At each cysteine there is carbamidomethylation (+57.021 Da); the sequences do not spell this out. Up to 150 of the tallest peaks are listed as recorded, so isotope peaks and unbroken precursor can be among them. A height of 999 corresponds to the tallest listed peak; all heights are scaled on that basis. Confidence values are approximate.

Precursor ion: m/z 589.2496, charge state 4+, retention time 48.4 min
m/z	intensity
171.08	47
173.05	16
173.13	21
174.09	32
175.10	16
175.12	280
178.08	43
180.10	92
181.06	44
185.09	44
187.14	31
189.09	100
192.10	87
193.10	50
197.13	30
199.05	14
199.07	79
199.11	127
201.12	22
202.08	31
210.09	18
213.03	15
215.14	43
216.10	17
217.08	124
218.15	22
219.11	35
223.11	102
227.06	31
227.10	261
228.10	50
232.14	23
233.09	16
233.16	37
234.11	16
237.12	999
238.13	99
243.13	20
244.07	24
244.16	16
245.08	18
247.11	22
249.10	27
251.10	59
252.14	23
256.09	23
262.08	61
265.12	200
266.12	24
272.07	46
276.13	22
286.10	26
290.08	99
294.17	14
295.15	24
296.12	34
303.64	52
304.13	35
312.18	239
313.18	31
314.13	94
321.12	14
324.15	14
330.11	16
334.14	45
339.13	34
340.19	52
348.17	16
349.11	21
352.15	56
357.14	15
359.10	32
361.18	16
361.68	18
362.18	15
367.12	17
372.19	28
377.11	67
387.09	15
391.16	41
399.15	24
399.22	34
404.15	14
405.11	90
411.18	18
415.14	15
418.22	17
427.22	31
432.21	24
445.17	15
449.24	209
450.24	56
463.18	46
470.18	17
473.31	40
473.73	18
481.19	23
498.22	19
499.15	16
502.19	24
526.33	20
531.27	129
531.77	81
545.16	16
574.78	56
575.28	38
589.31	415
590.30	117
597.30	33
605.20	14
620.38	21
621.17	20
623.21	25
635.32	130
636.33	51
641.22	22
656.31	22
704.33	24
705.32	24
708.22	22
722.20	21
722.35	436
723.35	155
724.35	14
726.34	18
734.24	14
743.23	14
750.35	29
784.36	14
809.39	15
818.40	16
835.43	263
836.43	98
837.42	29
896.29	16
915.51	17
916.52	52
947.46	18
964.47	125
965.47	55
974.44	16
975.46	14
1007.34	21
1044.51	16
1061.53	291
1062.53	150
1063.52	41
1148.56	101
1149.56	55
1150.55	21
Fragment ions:
mz,ion
175.12,y1
312.18,y2
449.24,y3
635.32,y4
722.35,y5
361.68,y5²⁺
835.43,y6
418.22,y6²⁺
964.47,y7
1061.53,y8
531.27,y8²⁺
1148.56,y9
574.78,y9²⁺
656.31,y10²⁺
265.12,b2
352.15,b3
481.19,b4
641.22,b5
294.17,y2-H2O
295.15,y2-NH3
432.21,y3-NH3
704.33,y5-H2O
705.32,y5-NH3
473.73,y7-H2O²⁺
1044.51,y8-NH3
726.34,y12-H2O²⁺
247.11,b2-H2O
334.14,b3-H2O
463.18,b4-H2O
237.12,a2
173.05,int. DG
173.13,int. IS-CO
185.09,int. SP
189.09,int. SE-CO
199.07,int. SE-H2O
199.11,int. PE-CO
201.12,int. IS
215.14,int. EI-CO
217.08,int. SE
223.11,int. YS-CO
227.06,int. ED-H2O
227.10,int. PE
233.09,int. YS-H2O
243.13,int. EI
245.08,int. ED
251.10,int. YS
262.08,int. EC-CO
272.07,int. EC-H2O
290.08,int. EC
296.12,int. SPE-H2O
314.13,int. SPE
324.15,int. WH
340.19,int. PEI
359.10,int. SEC-H2O
377.11,int. SEC
387.09,int. CED-H2O
405.11,int. CED
411.18,int. SWH
427.22,int. SPEI
750.35,int. PEISWH
238.13,a2 M+1
266.12,b2 M+1
313.18,y2 M+1
362.18,y5²⁺ M+1
450.24,y3 M+1
531.77,y8²⁺ M+1
575.28,y9²⁺ M+1
723.35,y5 M+1
724.35,y5 M+2
836.43,y6 M+1
965.47,y7 M+1
1062.53,y8 M+1
1063.52,y8 M+2
Top candidate: TYSECEDGTYSPEISWHHR
Confidence: 99%
Other possibilities: -
Chemical formula: C101H140N28O36S; Monoisotopic mass: 2352.9706 Da; Error: -0.5 ppm; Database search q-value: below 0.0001; Species: Homo sapiens; Residues the ladder does not order: T1-Y2, E6-T9

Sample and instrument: The study's record names Caenorhabditis elegans and Homo sapiens. Digestion protease: trypsin. Setup: Q Exactive HF, HCD.